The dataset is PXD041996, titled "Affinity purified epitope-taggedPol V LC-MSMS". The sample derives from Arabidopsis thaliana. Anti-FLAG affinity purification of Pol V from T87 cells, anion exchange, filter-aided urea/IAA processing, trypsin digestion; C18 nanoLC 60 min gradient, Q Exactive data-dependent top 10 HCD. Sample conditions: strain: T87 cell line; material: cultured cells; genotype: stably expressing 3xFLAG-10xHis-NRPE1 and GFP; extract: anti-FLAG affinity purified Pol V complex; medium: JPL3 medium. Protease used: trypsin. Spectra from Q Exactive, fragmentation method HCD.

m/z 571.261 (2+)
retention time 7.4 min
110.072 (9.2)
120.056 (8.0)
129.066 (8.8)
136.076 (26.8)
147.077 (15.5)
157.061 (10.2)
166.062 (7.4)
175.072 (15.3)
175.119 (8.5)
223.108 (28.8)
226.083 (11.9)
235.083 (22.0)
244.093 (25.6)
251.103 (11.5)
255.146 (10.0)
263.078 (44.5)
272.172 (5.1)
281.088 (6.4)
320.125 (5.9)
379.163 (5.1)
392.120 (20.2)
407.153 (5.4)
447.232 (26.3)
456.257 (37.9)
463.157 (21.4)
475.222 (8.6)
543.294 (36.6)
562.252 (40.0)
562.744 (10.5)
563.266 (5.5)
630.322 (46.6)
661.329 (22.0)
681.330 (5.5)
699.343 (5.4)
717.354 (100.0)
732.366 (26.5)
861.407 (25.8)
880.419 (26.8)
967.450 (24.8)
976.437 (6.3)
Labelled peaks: 175.12 = y1; 272.17 = y2; 456.26 = y4; 543.29 = y5; 630.32 = y6; 717.35 = y7; 880.42 = y8; 967.45 = y9; 175.07 = b2; 255.15 = y2-NH3; 699.34 = y7-H2O; 475.22 = y9-H2O^2; 157.06 = b2-H2O; 244.09 = b3-H2O; 407.15 = b4-H2O; 147.08 = a2; 562.25 = prec-H2O^2; 562.74 = prec-NH3^2; 223.11 = SY-CO internal; 251.10 = SY internal; 136.08 = immonium Y
Sequence: SSSYSSSPSPR
Probability correct: 99%
Formula: C46H72N14O20; Theoretical neutral mass: 1140.5047 Da; Cleavages seen: 8 of 10; Order taken from the database: P8-S9